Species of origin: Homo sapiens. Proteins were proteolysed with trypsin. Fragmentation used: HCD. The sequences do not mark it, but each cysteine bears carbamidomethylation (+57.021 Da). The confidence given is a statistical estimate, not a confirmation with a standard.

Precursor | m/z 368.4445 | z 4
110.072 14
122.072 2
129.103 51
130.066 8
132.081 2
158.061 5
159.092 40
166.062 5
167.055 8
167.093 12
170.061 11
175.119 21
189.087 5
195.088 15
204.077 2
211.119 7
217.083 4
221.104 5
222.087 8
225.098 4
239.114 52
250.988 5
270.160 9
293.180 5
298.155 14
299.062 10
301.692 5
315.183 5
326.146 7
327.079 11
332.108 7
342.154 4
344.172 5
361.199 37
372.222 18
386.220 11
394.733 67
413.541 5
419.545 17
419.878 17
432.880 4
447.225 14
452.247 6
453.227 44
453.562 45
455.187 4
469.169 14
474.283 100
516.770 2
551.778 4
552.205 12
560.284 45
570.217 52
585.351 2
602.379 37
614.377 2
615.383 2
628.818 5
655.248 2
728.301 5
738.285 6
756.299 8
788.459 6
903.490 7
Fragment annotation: 175.119 (y1 +R) | 361.199 (y2 +W) | 474.283 (y3 +L) | 602.379 (y4 +K) | 301.692 (y4++) | 788.459 (y5 +W) | 394.733 (y5++) | 903.490 (y6 +D) | 452.247 (y6++) | 516.770 (y7++ +E) | 560.284 (y8++ +S) | 628.818 (y9++ +H) | 419.545 (y9+++) | 453.227 (y10+++ +T) | 342.154 (b6++) | 344.172 (y2-NH3) | 585.351 (y4-NH3) | 293.180 (y4-NH3++) | 386.220 (y5-NH3++) | 189.087 (internal-SE-CO) | 211.119 (internal-TH-CO) | 217.083 (internal-SE) | 221.104 (internal-TH-H2O) | 225.098 (internal-HS) | 239.114 (internal-TH) | 315.183 (internal-WK) | 326.146 (internal-THS) | 332.108 (internal-SED) | 455.187 (internal-THSE) | 469.169 (internal-HSED) | 110.072 (H immonium) | 159.092 (W immonium) | 419.878 (y9+++ iso1) | 453.562 (y10+++ iso1)
Peptide call: ITHSEDWKLWR
How sure: 0.99
Formula: C68H99N19O18
Intensity explained: 68%
Protein match: Vascular endothelial growth factor D (VEGFD, O43915)
Species: Homo sapiens
Residues the ladder does not order: none